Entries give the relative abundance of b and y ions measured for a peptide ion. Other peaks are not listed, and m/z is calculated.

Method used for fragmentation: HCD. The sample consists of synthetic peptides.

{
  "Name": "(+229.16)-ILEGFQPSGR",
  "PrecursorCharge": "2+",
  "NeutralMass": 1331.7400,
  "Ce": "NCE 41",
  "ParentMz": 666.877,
  "peakList": [
  {"mass": 175.119, "int": 430, "label": "y1"},
  {"mass": 232.140, "int": 140, "label": "y2"},
  {"mass": 319.172, "int": 50, "label": "y3"},
  {"mass": 343.254, "int": 979, "label": "b1"},
  {"mass": 416.225, "int": 629, "label": "y4"},
  {"mass": 456.338, "int": 450, "label": "b2"},
  {"mass": 544.284, "int": 90, "label": "y5"},
  {"mass": 585.381, "int": 549, "label": "b3"},
  {"mass": 642.402, "int": 999, "label": "b4"},
  {"mass": 691.352, "int": 90, "label": "y6"},
  {"mass": 748.374, "int": 869, "label": "y7"},
  {"mass": 789.471, "int": 709, "label": "b5"},
  {"mass": 877.416, "int": 440, "label": "y8"},
  {"mass": 917.529, "int": 490, "label": "b6"},
  {"mass": 990.500, "int": 989, "label": "y9"},
  {"mass": 1158.636, "int": 170, "label": "b9"}
]
}

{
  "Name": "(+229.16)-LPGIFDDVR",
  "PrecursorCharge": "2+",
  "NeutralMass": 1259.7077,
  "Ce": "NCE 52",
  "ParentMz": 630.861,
  "peakList": [
  {"mass": 175.119, "int": 619, "label": "y1"},
  {"mass": 274.187, "int": 999, "label": "y2"},
  {"mass": 343.254, "int": 210, "label": "b1"},
  {"mass": 389.214, "int": 70, "label": "y3"},
  {"mass": 440.307, "int": 10, "label": "b2"},
  {"mass": 497.328, "int": 110, "label": "b3"},
  {"mass": 610.413, "int": 30, "label": "b4"},
  {"mass": 918.468, "int": 10, "label": "y8"}
]
}

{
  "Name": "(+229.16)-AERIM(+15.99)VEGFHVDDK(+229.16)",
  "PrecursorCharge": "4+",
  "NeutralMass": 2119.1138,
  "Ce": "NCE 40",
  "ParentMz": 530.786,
  "peakList": [
  {"mass": 293.679, "int": 66, "label": "b3(2+)"},
  {"mass": 301.207, "int": 33, "label": "b1"},
  {"mass": 376.276, "int": 571, "label": "y1"},
  {"mass": 421.732, "int": 99, "label": "y5(2+)"},
  {"mass": 423.739, "int": 22, "label": "b5(2+)"},
  {"mass": 430.250, "int": 55, "label": "b2"},
  {"mass": 473.273, "int": 33, "label": "b6(2+)"},
  {"mass": 491.303, "int": 450, "label": "y2"},
  {"mass": 537.794, "int": 110, "label": "b7(2+)"},
  {"mass": 543.947, "int": 11, "label": "b12(3+)"},
  {"mass": 566.305, "int": 439, "label": "b8(2+)"},
  {"mass": 586.351, "int": 22, "label": "b3"},
  {"mass": 606.330, "int": 999, "label": "y3"},
  {"mass": 637.833, "int": 11, "label": "y9(2+)"},
  {"mass": 639.839, "int": 494, "label": "b9(2+)"},
  {"mass": 705.398, "int": 428, "label": "y4"},
  {"mass": 708.369, "int": 33, "label": "b10(2+)"},
  {"mass": 842.457, "int": 33, "label": "y5"},
  {"mass": 1131.603, "int": 77, "label": "b8"},
  {"mass": 1278.671, "int": 33, "label": "b9"}
]
}

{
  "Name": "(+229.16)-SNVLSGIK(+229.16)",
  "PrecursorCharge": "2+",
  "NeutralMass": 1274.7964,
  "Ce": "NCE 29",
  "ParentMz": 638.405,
  "peakList": [
  {"mass": 317.202, "int": 240, "label": "b1"},
  {"mass": 376.276, "int": 589, "label": "y1"},
  {"mass": 431.245, "int": 280, "label": "b2"},
  {"mass": 530.314, "int": 819, "label": "b3"},
  {"mass": 546.381, "int": 490, "label": "y3"},
  {"mass": 633.413, "int": 999, "label": "y4"},
  {"mass": 643.398, "int": 729, "label": "b4"},
  {"mass": 730.430, "int": 370, "label": "b5"},
  {"mass": 746.497, "int": 899, "label": "y5"},
  {"mass": 787.451, "int": 110, "label": "b6"},
  {"mass": 845.566, "int": 100, "label": "y6"},
  {"mass": 900.535, "int": 579, "label": "b7"},
  {"mass": 959.609, "int": 280, "label": "y7"}
]
}

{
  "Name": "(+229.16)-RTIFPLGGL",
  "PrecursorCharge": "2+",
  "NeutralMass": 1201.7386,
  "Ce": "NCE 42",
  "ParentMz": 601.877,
  "peakList": [
  {"mass": 132.102, "int": 280, "label": "y1"},
  {"mass": 189.123, "int": 210, "label": "y2"},
  {"mass": 246.145, "int": 60, "label": "y3"},
  {"mass": 359.229, "int": 40, "label": "y4"},
  {"mass": 374.239, "int": 410, "label": "b4(2+)"},
  {"mass": 386.271, "int": 100, "label": "b1"},
  {"mass": 422.766, "int": 999, "label": "b5(2+)"},
  {"mass": 456.282, "int": 130, "label": "y5"},
  {"mass": 479.308, "int": 200, "label": "b6(2+)"},
  {"mass": 487.319, "int": 70, "label": "b2"},
  {"mass": 507.819, "int": 170, "label": "b7(2+)"},
  {"mass": 536.329, "int": 70, "label": "b8(2+)"},
  {"mass": 600.403, "int": 130, "label": "b3"},
  {"mass": 603.350, "int": 30, "label": "y6"},
  {"mass": 747.471, "int": 320, "label": "b4"},
  {"mass": 844.524, "int": 40, "label": "b5"},
  {"mass": 957.608, "int": 40, "label": "b6"},
  {"mass": 1014.630, "int": 30, "label": "b7"},
  {"mass": 1071.651, "int": 20, "label": "b8"}
]
}

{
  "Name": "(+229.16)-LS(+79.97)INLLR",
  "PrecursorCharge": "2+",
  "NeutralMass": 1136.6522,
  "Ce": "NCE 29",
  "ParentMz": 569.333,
  "peakList": [
  {"mass": 175.119, "int": 999, "label": "y1"},
  {"mass": 288.203, "int": 270, "label": "y2"},
  {"mass": 343.254, "int": 300, "label": "b1"},
  {"mass": 401.287, "int": 170, "label": "y3"},
  {"mass": 510.253, "int": 240, "label": "b2"},
  {"mass": 515.330, "int": 330, "label": "y4"},
  {"mass": 623.337, "int": 70, "label": "b3"},
  {"mass": 628.414, "int": 719, "label": "y5"},
  {"mass": 737.380, "int": 150, "label": "b4"},
  {"mass": 850.464, "int": 270, "label": "b5"},
  {"mass": 963.548, "int": 310, "label": "b6"}
]
}

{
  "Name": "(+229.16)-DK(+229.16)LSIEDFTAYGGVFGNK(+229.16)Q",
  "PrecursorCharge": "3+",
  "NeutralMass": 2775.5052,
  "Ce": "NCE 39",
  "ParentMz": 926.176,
  "peakList": [
  {"mass": 147.076, "int": 40, "label": "y1"},
  {"mass": 345.197, "int": 140, "label": "b1"},
  {"mass": 351.731, "int": 50, "label": "b2(2+)"},
  {"mass": 408.273, "int": 40, "label": "b3(2+)"},
  {"mass": 451.789, "int": 190, "label": "b4(2+)"},
  {"mass": 504.334, "int": 100, "label": "y2"},
  {"mass": 508.331, "int": 80, "label": "b5(2+)"},
  {"mass": 572.853, "int": 170, "label": "b6(2+)"},
  {"mass": 618.377, "int": 60, "label": "y3"},
  {"mass": 630.366, "int": 999, "label": "b7(2+)"},
  {"mass": 675.399, "int": 160, "label": "y4"},
  {"mass": 702.455, "int": 40, "label": "b2"},
  {"mass": 703.900, "int": 170, "label": "b8(2+)"},
  {"mass": 754.424, "int": 100, "label": "b9(2+)"},
  {"mass": 789.943, "int": 70, "label": "b10(2+)"},
  {"mass": 815.539, "int": 30, "label": "b3"},
  {"mass": 822.467, "int": 170, "label": "y5"},
  {"mass": 902.571, "int": 40, "label": "b4"},
  {"mass": 921.536, "int": 20, "label": "y6"},
  {"mass": 978.557, "int": 40, "label": "y7"},
  {"mass": 1015.655, "int": 20, "label": "b5"},
  {"mass": 1035.578, "int": 90, "label": "y8"},
  {"mass": 1144.698, "int": 20, "label": "b6"},
  {"mass": 1198.642, "int": 40, "label": "y9"},
  {"mass": 1259.725, "int": 70, "label": "b7"},
  {"mass": 1269.679, "int": 30, "label": "y10"},
  {"mass": 1370.727, "int": 10, "label": "y11"},
  {"mass": 1406.793, "int": 20, "label": "b8"}
]
}

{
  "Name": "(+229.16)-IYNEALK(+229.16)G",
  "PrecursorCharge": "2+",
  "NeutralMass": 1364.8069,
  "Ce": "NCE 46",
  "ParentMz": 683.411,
  "peakList": [
  {"mass": 343.254, "int": 999, "label": "b1"},
  {"mass": 433.297, "int": 509, "label": "y2"},
  {"mass": 506.318, "int": 400, "label": "b2"},
  {"mass": 546.381, "int": 260, "label": "y3"},
  {"mass": 617.418, "int": 230, "label": "y4"},
  {"mass": 620.361, "int": 420, "label": "b3"},
  {"mass": 746.461, "int": 80, "label": "y5"},
  {"mass": 749.403, "int": 609, "label": "b4"},
  {"mass": 820.440, "int": 320, "label": "b5"},
  {"mass": 860.504, "int": 60, "label": "y6"},
  {"mass": 933.524, "int": 70, "label": "b6"},
  {"mass": 1023.567, "int": 60, "label": "y7"}
]
}

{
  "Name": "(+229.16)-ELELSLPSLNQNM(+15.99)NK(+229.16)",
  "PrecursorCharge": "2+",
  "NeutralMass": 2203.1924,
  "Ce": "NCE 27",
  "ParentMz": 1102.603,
  "peakList": [
  {"mass": 359.213, "int": 200, "label": "b1"},
  {"mass": 376.276, "int": 140, "label": "y1"},
  {"mass": 472.297, "int": 170, "label": "b2"},
  {"mass": 490.319, "int": 100, "label": "y2"},
  {"mass": 601.339, "int": 430, "label": "b3"},
  {"mass": 637.354, "int": 50, "label": "y3"},
  {"mass": 645.837, "int": 80, "label": "y9(2+)"},
  {"mass": 702.379, "int": 20, "label": "y10(2+)"},
  {"mass": 714.424, "int": 390, "label": "b4"},
  {"mass": 751.397, "int": 70, "label": "y4"},
  {"mass": 801.456, "int": 450, "label": "b5"},
  {"mass": 879.456, "int": 60, "label": "y5"},
  {"mass": 914.540, "int": 999, "label": "b6"},
  {"mass": 923.501, "int": 20, "label": "y14(2+)"},
  {"mass": 993.498, "int": 140, "label": "y6"},
  {"mass": 1011.592, "int": 30, "label": "b7"},
  {"mass": 1098.624, "int": 40, "label": "b8"},
  {"mass": 1106.583, "int": 40, "label": "y7"},
  {"mass": 1193.615, "int": 50, "label": "y8"},
  {"mass": 1211.708, "int": 60, "label": "b9"},
  {"mass": 1290.667, "int": 629, "label": "y9"},
  {"mass": 1325.751, "int": 20, "label": "b10"},
  {"mass": 1403.751, "int": 70, "label": "y10"},
  {"mass": 1453.810, "int": 10, "label": "b11"},
  {"mass": 1490.783, "int": 70, "label": "y11"}
]
}

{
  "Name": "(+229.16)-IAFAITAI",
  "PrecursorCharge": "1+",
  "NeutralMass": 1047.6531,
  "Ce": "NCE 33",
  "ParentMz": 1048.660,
  "peakList": [
  {"mass": 203.139, "int": 10, "label": "y2"},
  {"mass": 304.187, "int": 10, "label": "y3"},
  {"mass": 343.254, "int": 549, "label": "b1"},
  {"mass": 414.291, "int": 440, "label": "b2"},
  {"mass": 561.360, "int": 589, "label": "b3"},
  {"mass": 632.397, "int": 999, "label": "b4"},
  {"mass": 745.481, "int": 549, "label": "b5"},
  {"mass": 846.529, "int": 330, "label": "b6"},
  {"mass": 917.566, "int": 130, "label": "b7"}
]
}